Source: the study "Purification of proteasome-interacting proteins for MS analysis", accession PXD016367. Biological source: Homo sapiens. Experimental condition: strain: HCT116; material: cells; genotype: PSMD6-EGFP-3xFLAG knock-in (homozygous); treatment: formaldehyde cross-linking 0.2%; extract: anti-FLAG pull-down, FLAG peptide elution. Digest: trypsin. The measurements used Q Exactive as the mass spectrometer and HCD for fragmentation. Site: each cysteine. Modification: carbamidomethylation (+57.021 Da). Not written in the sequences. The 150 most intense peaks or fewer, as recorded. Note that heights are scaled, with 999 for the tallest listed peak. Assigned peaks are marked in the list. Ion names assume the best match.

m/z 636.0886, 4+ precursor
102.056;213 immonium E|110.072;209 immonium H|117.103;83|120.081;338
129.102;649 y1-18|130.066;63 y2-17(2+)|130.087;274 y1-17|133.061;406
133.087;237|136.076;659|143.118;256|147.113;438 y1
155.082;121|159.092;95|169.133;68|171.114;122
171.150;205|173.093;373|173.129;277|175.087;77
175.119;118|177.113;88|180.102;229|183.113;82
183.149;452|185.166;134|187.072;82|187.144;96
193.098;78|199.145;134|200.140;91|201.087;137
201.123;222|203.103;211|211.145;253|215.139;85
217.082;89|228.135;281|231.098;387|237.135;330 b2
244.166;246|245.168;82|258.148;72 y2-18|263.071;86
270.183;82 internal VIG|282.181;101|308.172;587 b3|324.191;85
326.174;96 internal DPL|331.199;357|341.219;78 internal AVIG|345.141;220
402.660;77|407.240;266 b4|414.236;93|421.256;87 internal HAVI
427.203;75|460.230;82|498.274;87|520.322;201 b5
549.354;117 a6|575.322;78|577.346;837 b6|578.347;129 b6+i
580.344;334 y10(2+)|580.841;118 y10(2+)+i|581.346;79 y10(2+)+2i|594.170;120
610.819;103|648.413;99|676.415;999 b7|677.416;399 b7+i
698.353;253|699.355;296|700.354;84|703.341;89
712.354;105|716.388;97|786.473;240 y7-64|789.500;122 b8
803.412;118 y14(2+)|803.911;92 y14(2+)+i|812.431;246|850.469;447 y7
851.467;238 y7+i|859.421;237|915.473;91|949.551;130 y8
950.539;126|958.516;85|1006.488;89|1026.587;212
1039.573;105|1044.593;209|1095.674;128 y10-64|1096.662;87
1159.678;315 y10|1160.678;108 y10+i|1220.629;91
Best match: VHAVIGVLM[Oxidation]DDTDPLVTVM[Oxidation]KVEK, 99%
Calculated mass: 2540.3230 Da
Matched intensity: 44%
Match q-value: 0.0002
Protein match: 26S proteasome regulatory subunit 4 (PSMC1, P62191)
Species: Homo sapiens
Measured neutral mass: 2540.325 Da